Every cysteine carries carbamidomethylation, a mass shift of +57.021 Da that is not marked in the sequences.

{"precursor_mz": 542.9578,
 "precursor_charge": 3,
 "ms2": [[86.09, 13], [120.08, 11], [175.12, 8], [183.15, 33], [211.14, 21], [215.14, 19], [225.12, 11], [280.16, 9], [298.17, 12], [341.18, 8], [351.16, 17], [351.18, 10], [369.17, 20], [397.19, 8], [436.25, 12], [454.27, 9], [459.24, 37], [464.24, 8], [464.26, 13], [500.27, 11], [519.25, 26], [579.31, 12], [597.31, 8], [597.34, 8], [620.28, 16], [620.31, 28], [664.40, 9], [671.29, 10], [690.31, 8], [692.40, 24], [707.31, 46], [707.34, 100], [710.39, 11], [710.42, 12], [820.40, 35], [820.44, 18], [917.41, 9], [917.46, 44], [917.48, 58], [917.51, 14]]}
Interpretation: ELGSLPLPLSTSEQR, 0.99
PTMs: none | Formula: C70H119N19O25 | Error: -6.7 ppm | Intensity explained: 53% | Bond coverage: 7 of 14 | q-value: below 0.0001 | From protein: Syntaxin-12 (STX12, Q86Y82) | Species: Homo sapiens | Neutral mass: 1625.852 Da | Residues whose order the peaks leave open: E1-L5, P6-L7, S12-Q14
Peak labels: y6 707.34 | y8 917.46 | y8²⁺ 459.24 | y7 820.40 | y5 620.31 | y4 519.25 | b7-H2O 692.40 | internal-LP 211.14 | b4-H2O 369.17 | a2 215.14 | immonium L/I 86.09 | b7 710.42 | b6-H2O 579.31 | b5 500.27 | y1 175.12 | y6-NH3 690.31

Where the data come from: Species of origin: Homo sapiens. Peptides were generated by digestion with trypsin. Data acquired on TripleTOF 5600.